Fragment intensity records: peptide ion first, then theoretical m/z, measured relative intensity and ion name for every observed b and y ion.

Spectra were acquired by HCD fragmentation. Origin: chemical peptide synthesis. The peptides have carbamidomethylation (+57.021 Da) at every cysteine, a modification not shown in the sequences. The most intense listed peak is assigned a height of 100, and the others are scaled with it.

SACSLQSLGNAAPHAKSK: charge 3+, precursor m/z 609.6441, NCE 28
147.113; 15 = y1+ | 159.076; 35 = b2+ | 234.145; 15 = y2+ | 319.107; 23 = b3+ | 334.198; 12 = y6++ | 362.240; 8 = y3+ | 490.767; 23 = y10++ | 547.309; 15 = y11++ |
590.825; 46 = y12++ | 654.855; 65 = y13++ | 667.389; 42 = y6+ | 711.397; 54 = y14++ | 754.913; 100 = y15++ | 834.928; 96 = y16++ | 847.398; 8 = b8+ | 904.419; 8 = b9+ |
923.506; 8 = y9+ | 980.527; 23 = y10+ | 1093.611; 8 = y11+ | 1180.643; 12 = y12+

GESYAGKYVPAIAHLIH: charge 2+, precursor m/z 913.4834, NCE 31
156.077; 100 = y1+ | 187.071; 17 = b2+ | 269.161; 60 = y2+ | 274.103; 32 = b3+ | 382.245; 24 = y3+ | 437.167; 8 = b4+ | 508.204; 16 = b5+ | 519.304; 35 = y4+ |
526.756; 3 = b10++ | 562.275; 7 = b11++ | 565.225; 7 = b6+ | 590.341; 23 = y5+ | 618.817; 6 = b12++ | 631.374; 4 = y11++ | 654.335; 10 = b13++ | 659.885; 6 = y12++ |
693.320; 13 = b7+ | 695.404; 5 = y13++ | 703.425; 10 = y6+ | 722.865; 74 = b14++ | 774.462; 4 = y7+ | 776.935; 2 = y14++ | 779.407; 49 = b15++ | 820.451; 5 = y15++ |
835.949; 18 = b16++ | 856.384; 34 = b8+ | 871.515; 93 = y8+ | 955.452; 46 = b9+ | 970.583; 21 = y9+ | 1123.542; 11 = b11+ | 1133.647; 28 = y10+ | 1236.626; 11 = b12+ |
1261.742; 4 = y11+ | 1307.663; 44 = b13+ | 1318.763; 18 = y12+ | 1389.800; 9 = y13+ | 1444.722; 8 = b14+ | 1557.806; 9 = b15+ | 1670.890; 2 = b16+

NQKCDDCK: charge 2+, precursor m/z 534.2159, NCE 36
147.113; 22 = y1+ | 243.109; 21 = b2+ | 307.143; 100 = y2+ | 413.165; 23 = y6++ | 422.170; 20 = y3+ | 477.194; 4 = y7++ | 531.234; 4 = b4+ | 537.197; 19 = y4+ |
646.261; 2 = b5+ | 697.228; 75 = y5+ | 761.288; 8 = b6+ | 825.323; 56 = y6+ | 953.382; 1 = y7+

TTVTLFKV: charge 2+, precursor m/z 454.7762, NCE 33
118.086; 8 = y1+ | 203.103; 82 = b2+ | 246.181; 100 = y2+ | 302.171; 7 = b3+ | 393.250; 63 = y3+ | 396.237; 3 = b7++ | 403.219; 8 = b4+ | 506.334; 25 = y4+ |
607.381; 87 = y5+ | 706.450; 67 = y6+ | 807.497; 14 = y7+